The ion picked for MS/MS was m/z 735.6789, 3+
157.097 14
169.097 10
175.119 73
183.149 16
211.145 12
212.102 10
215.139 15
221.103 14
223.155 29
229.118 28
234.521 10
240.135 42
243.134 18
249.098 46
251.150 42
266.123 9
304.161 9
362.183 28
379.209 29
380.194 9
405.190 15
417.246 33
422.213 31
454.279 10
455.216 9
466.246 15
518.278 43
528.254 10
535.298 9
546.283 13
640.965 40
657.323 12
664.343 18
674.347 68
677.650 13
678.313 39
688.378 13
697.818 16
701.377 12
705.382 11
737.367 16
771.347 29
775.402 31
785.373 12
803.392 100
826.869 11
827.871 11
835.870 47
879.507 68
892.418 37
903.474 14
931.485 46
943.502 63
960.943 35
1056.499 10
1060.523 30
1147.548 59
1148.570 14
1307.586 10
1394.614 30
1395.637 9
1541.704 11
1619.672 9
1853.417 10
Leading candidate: [Carbamyl]-IQHLEFSC[Carbamidomethyl]SEKEQEIER [99%]
Modifications: carbamylation on the N-terminus and carbamidomethylation on C8; Chemical formula: C92H145N27O34S; Matched intensity: 65%; Bond coverage: 16 of 16; Species: Homo sapiens; Residues the ladder does not order: none
Ions assigned:
803.392	y6
175.119	y1
674.347	y5
1147.548	y9
835.870	y13^2+
931.485	y7
518.278	b4-17
251.150	int. HL
640.965	y15^3+
892.418	y14^2+
960.943	y15^2+
417.246	y3
422.213	b3
1394.614	y11
1060.523	y8
379.209	int. QHL
771.347	y12^2+
223.155	int. HL-28
362.183	int. HLE-18
243.134	int. LE
664.343	b5
697.818	y11^2+
215.139	int. LE-28
405.190	b3-17
466.246	y7^2+
157.097	b1
546.283	y4
657.323	y5-17
785.373	y6-18
826.869	y13-18^2+
1541.704	y12
1307.586	y10
380.194	int. HLE
304.161	y2
535.298	b4
266.123	int. QH

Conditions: The sample was obtained from Homo sapiens. Experimental condition: material: lung tissue; clinical group: lung squamous cell carcinoma tumor; method: label-free LC-MS/MS, Q Exactive, basic reversed-phase fractionation; fraction: bRPLC fraction 06. The enzyme used for digestion was trypsin. Fragmentation type: HCD.